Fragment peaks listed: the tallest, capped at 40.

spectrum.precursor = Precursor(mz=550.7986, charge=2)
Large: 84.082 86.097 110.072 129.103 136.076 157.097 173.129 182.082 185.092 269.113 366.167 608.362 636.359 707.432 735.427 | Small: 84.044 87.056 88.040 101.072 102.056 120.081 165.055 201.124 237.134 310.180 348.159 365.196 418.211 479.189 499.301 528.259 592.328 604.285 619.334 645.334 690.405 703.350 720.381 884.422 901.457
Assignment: RIQTHVPSY
Posterior probability: 0.99
PTMs: none
Theoretical neutral mass: 1099.5774 Da
Precursor mass error: +4.7 ppm
Intensity explained: 72%
Bond coverage: 5 of 8
Measured neutral mass: 1099.583 Da
Residues whose order the peaks leave open: R1-T4
Explained peaks: 84.044 = Imm-Q-NH3, 86.097 = Imm-L/I, 101.072 = Imm-Q, 110.072 = Imm-H, 136.076 = Imm-Y, 157.097 = PS-CO internal, 182.082 = y1, 185.092 = PS internal, 237.134 = HV internal, 269.113 = y2, 348.159 = y3-H2O, 366.167 = y3, 499.301 = b4, 608.362 = a5, 619.334 = b5-NH3, 636.359 = b5, 707.432 = a6, 735.427 = b6

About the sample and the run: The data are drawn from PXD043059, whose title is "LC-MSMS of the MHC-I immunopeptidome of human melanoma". Organism(s): Homo sapiens. Which protease was used? None; the peptides were measured undigested. MS used: orbitrap.